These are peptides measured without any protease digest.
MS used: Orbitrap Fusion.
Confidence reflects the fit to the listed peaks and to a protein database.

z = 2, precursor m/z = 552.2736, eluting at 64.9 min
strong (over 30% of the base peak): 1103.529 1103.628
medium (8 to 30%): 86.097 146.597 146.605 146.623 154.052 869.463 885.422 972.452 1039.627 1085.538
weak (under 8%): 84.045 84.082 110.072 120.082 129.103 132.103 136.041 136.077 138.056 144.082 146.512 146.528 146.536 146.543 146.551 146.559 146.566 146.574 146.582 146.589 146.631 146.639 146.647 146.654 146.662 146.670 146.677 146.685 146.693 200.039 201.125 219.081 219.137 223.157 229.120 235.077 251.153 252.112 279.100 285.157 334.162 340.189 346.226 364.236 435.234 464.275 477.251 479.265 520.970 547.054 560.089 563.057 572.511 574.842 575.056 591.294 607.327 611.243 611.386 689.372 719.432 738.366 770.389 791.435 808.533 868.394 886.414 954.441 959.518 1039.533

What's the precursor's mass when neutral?
It is 1102.533 Da, since (m/z − 1.00728) × 2 gives that value.

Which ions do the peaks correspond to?
y(1) 132.10, y(2) 219.14, y(3) 334.16, b(2) 251.15, b(3) 364.24, b(4) 479.27, b(5) 607.33, b(6) 770.39, b(7) 885.42, b(8) 972.45, y(2)-H2O 201.13, b(3)-H2O 346.23, b(7)-NH3 868.39, b(8)-H2O 954.44, a(2) 223.16, imm(Q-NH3) 84.05, imm(L/I) 86.10, imm(H) 110.07, imm(Y) 136.08

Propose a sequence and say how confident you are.
  HLIDQYDSL (99%)

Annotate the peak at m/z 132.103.
At m/z 132.103: y(1), corresponding to the last residue (L), charge 1+.

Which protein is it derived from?
Volume-regulated anion channel subunit LRRC8E (LRRC8E, Q6NSJ5), residues 368 to 376.

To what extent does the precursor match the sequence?
Since the calculated m/z is 552.2720, the error works out to +2.9 ppm.